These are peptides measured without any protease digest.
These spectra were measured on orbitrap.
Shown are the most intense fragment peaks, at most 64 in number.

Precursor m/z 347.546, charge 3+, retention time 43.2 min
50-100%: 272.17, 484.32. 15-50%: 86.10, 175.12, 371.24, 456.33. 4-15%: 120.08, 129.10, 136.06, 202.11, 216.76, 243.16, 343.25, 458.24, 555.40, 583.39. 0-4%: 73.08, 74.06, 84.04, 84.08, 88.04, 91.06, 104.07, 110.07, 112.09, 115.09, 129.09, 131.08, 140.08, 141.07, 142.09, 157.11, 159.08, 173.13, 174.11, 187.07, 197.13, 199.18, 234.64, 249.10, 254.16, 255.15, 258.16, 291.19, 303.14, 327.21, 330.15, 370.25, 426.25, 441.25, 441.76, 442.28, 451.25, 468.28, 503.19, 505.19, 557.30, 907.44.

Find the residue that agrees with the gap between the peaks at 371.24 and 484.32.
The separation is 113.08, consistent with leucine or isoleucine (L/I) at residue mass 113.08.

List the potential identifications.
RTLLVADPR (99%)

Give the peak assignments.
175.12 y1 +R | 272.17 y2 +P | 458.24 y4 +AD | 557.30 y5 +V | 258.16 b2 +RT | 371.24 b3 +L | 484.32 b4 +L | 583.39 b5 +V | 157.11 y1-H2O | 254.16 y2-H2O | 255.15 y2-NH3 | 343.25 a3 | 456.33 a4 | 555.40 a5 | 159.08 internal AD-CO | 187.07 internal AD | 74.06 imm(T) | 86.10 imm(L/I) | 88.04 imm(D) | 112.09 imm(R-NH3)

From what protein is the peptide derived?
Small ribosomal subunit protein uS9 (RPS16, P62249), residues 117 to 125.

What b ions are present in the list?
b2, b3, b4 and b5.

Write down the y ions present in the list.
y1, y2, y4 and y5.

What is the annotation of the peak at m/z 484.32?
m/z 484.32 is b4: the first 4 residues (RTLL), charge 1+.